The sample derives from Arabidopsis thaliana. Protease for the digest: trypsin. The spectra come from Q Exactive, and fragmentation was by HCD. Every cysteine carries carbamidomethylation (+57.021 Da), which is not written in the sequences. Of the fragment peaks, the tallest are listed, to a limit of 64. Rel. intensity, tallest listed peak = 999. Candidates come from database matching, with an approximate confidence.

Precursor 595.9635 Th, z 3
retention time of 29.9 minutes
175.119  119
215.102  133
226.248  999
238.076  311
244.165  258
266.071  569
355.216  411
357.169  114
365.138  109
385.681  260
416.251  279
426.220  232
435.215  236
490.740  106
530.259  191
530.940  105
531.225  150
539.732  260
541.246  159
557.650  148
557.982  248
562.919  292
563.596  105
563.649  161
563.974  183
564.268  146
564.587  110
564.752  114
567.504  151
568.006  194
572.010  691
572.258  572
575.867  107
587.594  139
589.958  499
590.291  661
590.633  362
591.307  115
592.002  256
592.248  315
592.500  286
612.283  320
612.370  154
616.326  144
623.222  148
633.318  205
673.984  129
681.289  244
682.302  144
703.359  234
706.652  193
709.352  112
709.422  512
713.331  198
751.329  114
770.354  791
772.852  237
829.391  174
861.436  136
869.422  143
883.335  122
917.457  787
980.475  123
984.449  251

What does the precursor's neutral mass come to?
Neutral mass: 1784.869 Da; formula: (m/z − 1.00728) × 3.

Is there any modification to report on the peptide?
No modifications to list.

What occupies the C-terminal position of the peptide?
The residue is arginine (R).

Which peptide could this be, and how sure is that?
#1 KLGTTDSVDVGTADHNR: 99%

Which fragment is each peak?
m/z 175.119: y1
m/z 426.220: y3
m/z 541.246: y4
m/z 612.283: y5
m/z 713.331: y6
m/z 357.169: y6²⁺
m/z 770.354: y7
m/z 385.681: y7²⁺
m/z 869.422: y8
m/z 435.215: y8²⁺
m/z 984.449: y9
m/z 772.852: y15²⁺
m/z 829.391: y16²⁺
m/z 616.326: b6
m/z 703.359: b7
m/z 917.457: b9
m/z 589.958: precursor-H2O³⁺
m/z 590.291: precursor-NH3³⁺

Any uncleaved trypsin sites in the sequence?
1 missed, following K1.

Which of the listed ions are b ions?
b6, b7 and b9.

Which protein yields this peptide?
Beta-glucosidase 21 (BGLU21, Q9C525), residues 424 to 440; the same sequence is also encoded elsewhere (other genes: 1).

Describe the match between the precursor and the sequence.
The calculated m/z comes out at 595.9624, for an error of +1.9 ppm.